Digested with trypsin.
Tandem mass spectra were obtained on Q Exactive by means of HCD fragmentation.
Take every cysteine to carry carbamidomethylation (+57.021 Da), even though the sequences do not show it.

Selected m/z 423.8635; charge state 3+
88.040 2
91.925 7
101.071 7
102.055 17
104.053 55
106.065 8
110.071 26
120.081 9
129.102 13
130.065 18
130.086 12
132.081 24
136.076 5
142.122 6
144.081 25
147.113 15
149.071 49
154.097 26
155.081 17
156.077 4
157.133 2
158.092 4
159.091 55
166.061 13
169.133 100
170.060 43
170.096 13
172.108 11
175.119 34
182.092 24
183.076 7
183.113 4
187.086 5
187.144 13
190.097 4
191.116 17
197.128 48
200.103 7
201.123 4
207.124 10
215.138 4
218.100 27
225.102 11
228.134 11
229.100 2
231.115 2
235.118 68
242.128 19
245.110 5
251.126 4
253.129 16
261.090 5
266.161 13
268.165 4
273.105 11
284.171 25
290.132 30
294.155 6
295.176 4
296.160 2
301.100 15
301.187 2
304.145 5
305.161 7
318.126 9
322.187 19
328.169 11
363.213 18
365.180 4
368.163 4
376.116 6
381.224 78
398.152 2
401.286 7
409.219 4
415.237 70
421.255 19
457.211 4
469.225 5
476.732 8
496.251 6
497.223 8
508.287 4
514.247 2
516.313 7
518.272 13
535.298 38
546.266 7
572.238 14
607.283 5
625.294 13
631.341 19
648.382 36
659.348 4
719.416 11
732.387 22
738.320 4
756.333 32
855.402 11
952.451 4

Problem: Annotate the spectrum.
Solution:
mz,ion
88.040,D immonium
102.055,E immonium
104.053,M immonium
110.071,H immonium
129.102,y1-H2O
130.086,y1-NH3
147.113,y1
159.091,W immonium
191.116,y3++
266.161,y2-H2O
284.171,y2
290.132,a2
304.145,y5-H2O++
318.126,b2
328.169,int. MPV
363.213,y3-H2O
376.116,int. MED
381.224,y3
457.211,int. PVME
476.732,y8++
496.251,y4
514.247,b4
572.238,int. PVMED
607.283,y5-H2O
625.294,y5
738.320,y6-H2O
756.333,y6
855.402,y7
952.451,y8

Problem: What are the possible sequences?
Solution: WMPVMEDPHK
How sure: 99%
Probably mixed in: QALNVFR (2+, m/z 424.24): y1 175.119, b2 200.103, y2 322.187, y3 421.255, y4 535.298, y5 648.382, y6 719.416